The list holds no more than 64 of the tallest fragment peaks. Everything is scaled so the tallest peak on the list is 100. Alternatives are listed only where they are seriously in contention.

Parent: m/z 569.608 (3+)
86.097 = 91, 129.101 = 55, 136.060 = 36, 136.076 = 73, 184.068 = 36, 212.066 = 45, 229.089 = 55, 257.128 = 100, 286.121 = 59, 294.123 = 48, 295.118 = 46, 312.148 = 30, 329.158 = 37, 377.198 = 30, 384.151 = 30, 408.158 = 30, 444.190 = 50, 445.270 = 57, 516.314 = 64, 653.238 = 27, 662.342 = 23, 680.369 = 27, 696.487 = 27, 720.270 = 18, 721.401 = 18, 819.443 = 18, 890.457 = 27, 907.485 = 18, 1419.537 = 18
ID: NNGASGADINNYAGQIK
Confidence: fairly confident
Alternative assignments: none found
Mods: none; Elemental formula: C70H111N23O27; Monoisotopic mass: 1705.8020 Da; Explained intensity: 43%; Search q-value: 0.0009; Species: Escherichia coli; Measured neutral mass: 1705.802 Da; Residues the ladder does not order: G3-S5, G6-Y12, G14-K17
Assignments: 445.27 y4; 516.31 y5; 229.09 b2; 444.19 b5; 129.10 y1-18; 662.34 y6-17; 212.07 b2-17; 86.10 immonium L/I; 136.08 immonium Y

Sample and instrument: The biological source of the sample is Escherichia coli. The sample: extract: phosphopeptide enrichment. Proteolytic enzyme: trypsin. Recorded on TripleTOF 5600.